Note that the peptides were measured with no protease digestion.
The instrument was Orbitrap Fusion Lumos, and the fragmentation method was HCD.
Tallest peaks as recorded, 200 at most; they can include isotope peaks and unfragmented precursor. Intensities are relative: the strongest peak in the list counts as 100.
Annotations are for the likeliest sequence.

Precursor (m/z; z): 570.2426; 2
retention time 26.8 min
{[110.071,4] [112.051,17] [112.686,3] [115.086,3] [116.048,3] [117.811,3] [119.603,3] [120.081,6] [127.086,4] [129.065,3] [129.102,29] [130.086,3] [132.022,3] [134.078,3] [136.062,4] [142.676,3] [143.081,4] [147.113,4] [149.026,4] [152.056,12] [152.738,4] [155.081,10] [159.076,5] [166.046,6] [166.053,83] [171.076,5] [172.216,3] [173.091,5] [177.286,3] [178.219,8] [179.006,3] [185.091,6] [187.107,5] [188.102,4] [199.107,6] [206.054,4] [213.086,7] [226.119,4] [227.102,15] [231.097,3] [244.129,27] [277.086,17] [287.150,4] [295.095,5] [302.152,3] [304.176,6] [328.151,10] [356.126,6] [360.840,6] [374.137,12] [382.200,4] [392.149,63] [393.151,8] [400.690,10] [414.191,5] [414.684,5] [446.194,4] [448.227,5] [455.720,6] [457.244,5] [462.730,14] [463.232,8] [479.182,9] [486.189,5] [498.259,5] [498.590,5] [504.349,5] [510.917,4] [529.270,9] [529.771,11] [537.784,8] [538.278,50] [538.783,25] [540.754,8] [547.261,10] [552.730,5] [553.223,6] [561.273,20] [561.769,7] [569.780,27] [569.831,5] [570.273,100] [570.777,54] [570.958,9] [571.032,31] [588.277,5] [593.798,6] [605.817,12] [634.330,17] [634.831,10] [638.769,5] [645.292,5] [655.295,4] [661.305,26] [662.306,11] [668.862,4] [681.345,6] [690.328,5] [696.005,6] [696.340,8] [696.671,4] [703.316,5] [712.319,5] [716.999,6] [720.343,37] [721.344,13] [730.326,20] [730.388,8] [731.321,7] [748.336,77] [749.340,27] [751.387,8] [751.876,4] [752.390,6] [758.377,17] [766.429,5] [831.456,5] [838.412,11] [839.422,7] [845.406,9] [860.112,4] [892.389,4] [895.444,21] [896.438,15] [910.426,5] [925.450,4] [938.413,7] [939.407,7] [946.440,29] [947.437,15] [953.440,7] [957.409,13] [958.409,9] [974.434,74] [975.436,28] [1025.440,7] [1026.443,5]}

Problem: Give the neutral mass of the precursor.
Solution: That works out to 1138.471 Da: (m/z − 1.00728) × 2.

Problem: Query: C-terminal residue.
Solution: M (methionine).

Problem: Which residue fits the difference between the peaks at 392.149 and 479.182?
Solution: The gap amounts to 87.033; the matching residue is serine (S) at residue mass 87.032.

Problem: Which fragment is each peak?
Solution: y1+ +M(+15.99) = 166.053 | y2+ +E = 295.095 | y3+ +P = 392.149 | y4+ +S = 479.182 | b2+ +FR = 304.176 | b4+ +NE = 547.261 | b5+ +N = 661.305 | b6+ +S = 748.336 | b8+ +PE = 974.434 | y2-CH4SO+ = 231.097 | y2-H2O+ = 277.086 | y3-CH4SO+ = 328.151 | y3-H2O+ = 374.137 | b2-NH3+ = 287.150 | b6-H2O+ = 730.326 | b7-H2O++ = 414.191 | b7-NH3++ = 414.684 | b8-NH3+ = 957.409 | a6+ = 720.343 | a8+ = 946.440 | Imm-F = 120.081 | y3+ iso1 = 393.151 | b5+ iso1 = 662.306 | a6+ iso1 = 721.344 | b6+ iso1 = 749.340 | a8+ iso1 = 947.437 | b8-NH3+ iso1 = 958.409 | b8+ iso1 = 975.436

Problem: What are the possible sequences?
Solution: FRNENSPEM(+15.99), very strong